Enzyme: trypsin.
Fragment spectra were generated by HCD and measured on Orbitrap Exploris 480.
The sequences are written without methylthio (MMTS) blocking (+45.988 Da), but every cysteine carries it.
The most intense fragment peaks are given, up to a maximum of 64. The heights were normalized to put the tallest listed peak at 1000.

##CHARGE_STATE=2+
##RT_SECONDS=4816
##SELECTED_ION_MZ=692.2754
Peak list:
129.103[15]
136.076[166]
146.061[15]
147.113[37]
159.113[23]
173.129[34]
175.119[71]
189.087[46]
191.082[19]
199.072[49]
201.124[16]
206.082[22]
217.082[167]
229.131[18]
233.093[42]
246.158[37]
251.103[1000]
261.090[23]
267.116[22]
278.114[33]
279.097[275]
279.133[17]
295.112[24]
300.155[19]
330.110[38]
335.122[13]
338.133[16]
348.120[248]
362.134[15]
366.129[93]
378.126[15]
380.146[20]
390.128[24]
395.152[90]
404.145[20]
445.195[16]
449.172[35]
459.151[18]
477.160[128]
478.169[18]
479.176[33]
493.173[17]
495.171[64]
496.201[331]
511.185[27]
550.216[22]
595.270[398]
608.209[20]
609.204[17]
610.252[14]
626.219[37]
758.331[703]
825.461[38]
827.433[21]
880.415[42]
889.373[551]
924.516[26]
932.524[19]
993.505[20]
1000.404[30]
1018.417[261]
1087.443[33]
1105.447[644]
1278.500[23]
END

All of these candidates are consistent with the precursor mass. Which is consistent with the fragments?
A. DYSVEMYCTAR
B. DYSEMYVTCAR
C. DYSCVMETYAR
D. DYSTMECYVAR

DYSEMYVTCAR (B). Ion matches (b and y): 7 for A, 14 for B, 6 for C and 6 for D.

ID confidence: 0.99
Explained peaks: 136.076: immonium Y; 173.129: internal VT-CO; 175.119: y1; 189.087: internal SE-CO; 199.072: internal SE-H2O; 201.124: internal VT; 217.082: internal SE; 229.131: y2-NH3; 246.158: y2; 251.103: a2; 261.090: b2-H2O; 267.116: internal MY-CO; 279.097: b2; 295.112: internal MY; 338.133: a3; 348.120: b3-H2O; 362.134: internal YSE-H2O; 366.129: b3; 378.126: y3-NH3; 380.146: internal YSE; 395.152: y3; 445.195: y7 2+; 477.160: b4-H2O; 479.176: y4-NH3; 495.171: b4; 496.201: y4; 511.185: internal YSEM; 595.270: y5; 608.209: b5-H2O; 626.219: b5; 758.331: y6; 889.373: y7; 1000.404: y8-H2O; 1018.417: y8; 1087.443: y9-H2O; 1105.447: y9